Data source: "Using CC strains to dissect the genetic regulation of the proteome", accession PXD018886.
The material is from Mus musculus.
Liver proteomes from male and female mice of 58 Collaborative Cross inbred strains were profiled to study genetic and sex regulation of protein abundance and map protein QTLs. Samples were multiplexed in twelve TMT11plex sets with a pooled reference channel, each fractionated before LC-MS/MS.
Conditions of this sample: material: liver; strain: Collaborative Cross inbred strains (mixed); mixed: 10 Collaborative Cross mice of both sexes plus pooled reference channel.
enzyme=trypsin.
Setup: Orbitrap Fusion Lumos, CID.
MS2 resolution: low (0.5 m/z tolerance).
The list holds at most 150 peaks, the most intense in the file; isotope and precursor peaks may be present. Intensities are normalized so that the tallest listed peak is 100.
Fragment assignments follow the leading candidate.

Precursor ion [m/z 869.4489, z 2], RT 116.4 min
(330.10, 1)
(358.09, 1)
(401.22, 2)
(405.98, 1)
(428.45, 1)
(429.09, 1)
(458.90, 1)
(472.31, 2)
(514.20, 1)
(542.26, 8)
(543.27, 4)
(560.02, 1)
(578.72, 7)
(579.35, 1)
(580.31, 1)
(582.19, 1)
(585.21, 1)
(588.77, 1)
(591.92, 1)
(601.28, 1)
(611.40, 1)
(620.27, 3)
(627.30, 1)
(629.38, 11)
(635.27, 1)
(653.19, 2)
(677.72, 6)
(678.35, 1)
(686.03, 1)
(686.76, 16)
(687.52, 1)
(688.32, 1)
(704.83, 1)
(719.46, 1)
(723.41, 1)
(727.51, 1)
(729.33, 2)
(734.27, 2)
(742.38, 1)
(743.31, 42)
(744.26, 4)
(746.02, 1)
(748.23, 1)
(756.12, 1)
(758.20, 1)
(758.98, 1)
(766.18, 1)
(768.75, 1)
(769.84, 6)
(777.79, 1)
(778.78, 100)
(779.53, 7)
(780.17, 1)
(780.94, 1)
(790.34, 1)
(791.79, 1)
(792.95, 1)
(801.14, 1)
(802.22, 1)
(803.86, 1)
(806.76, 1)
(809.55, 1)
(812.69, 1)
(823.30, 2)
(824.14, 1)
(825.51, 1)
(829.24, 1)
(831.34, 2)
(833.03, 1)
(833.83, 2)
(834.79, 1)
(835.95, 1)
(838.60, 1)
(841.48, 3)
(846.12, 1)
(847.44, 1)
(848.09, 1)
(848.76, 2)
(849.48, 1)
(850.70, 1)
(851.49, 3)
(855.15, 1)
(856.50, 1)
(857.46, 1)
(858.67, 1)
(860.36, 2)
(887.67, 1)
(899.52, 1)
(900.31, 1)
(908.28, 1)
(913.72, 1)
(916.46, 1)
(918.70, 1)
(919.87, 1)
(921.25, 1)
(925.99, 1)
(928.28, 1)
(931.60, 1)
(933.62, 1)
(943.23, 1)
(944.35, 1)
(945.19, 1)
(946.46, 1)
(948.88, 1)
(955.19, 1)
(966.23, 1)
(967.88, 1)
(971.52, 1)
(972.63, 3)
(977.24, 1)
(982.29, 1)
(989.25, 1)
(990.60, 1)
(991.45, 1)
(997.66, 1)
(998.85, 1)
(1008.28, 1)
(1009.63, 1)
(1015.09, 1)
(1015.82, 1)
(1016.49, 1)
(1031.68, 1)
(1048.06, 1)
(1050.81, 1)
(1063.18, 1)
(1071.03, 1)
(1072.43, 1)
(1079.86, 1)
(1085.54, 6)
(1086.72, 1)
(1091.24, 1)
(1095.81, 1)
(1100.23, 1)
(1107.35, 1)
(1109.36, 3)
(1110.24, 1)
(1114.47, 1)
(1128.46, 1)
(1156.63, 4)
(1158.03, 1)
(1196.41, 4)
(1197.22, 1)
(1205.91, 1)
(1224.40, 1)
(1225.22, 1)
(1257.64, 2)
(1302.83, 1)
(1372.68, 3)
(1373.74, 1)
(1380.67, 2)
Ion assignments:
- b3, 542.26
- b3 M+1, 543.27
- b4, 629.38
- y6, 653.19
- b6-H2O, 823.30
- b6-H2O M+1, 824.14
- b6, 841.48
- precursor-H2O++, 860.36
- b7, 972.63
- b8, 1085.54
- b8 M+1, 1086.72
- y10, 1109.36
- y10 M+1, 1110.24
- b9, 1156.63
- y11, 1196.41
- y11 M+1, 1197.22
- b11, 1372.68
- b11 M+1, 1373.74
Ranked matches:
1. [TMT6plex]-QALSPDMLATDLAY (confident)
Modifications: a TMT 6/10/11-plex tag on the N-terminus | Chemical formula: C74[13C]4H125N16[15N]O25S | Intensity explained: 17% | Bond coverage: 7 of 13 | From protein: Argininosuccinate lyase (Asl, Q91YI0) | Taxon: Mus musculus | Neutral mass: 1736.883 Da